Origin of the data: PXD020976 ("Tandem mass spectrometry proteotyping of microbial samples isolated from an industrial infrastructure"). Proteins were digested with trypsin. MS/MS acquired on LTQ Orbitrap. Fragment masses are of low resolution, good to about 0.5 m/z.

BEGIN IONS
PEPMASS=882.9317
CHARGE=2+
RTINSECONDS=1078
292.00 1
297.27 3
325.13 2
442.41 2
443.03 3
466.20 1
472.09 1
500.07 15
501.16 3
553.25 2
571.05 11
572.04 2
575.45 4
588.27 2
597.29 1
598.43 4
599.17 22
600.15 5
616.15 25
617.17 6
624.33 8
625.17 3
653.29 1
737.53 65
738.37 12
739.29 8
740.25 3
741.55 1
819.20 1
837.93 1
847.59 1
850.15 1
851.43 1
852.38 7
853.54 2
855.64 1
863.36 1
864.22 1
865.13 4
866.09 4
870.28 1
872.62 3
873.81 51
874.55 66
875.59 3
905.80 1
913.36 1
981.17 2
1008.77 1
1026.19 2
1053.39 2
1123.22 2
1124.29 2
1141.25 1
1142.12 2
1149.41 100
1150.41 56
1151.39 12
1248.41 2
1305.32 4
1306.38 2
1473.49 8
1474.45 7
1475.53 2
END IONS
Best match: QYPAGVPAEIDASQYR
Assignment confidence: almost certain, 99%
Runners-up: none close
Modifications: none; Precursor mass error: +0.6 ppm; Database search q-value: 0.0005; Neutral mass: 1763.849 Da
Assignments:
443.03  b4-NH3+
500.07  b5-NH3+
501.16  b5-NH3+ 13C
553.25  y4+
575.45  y10++
599.17  b6-NH3+
600.15  b6-NH3+ 13C
616.15  b6+
617.17  b6+ 13C
624.33  y5+
625.17  y5+ 13C
737.53  y14++
852.38  y7+
853.54  y7+ 13C
873.81  precursor-H2O++
1123.22  b11-H2O+
1149.41  y10+
1150.41  y10+ 13C
1248.41  y11+
1305.32  y12+
1306.38  y12+ 13C
1473.49  y14+
1474.45  y14+ 13C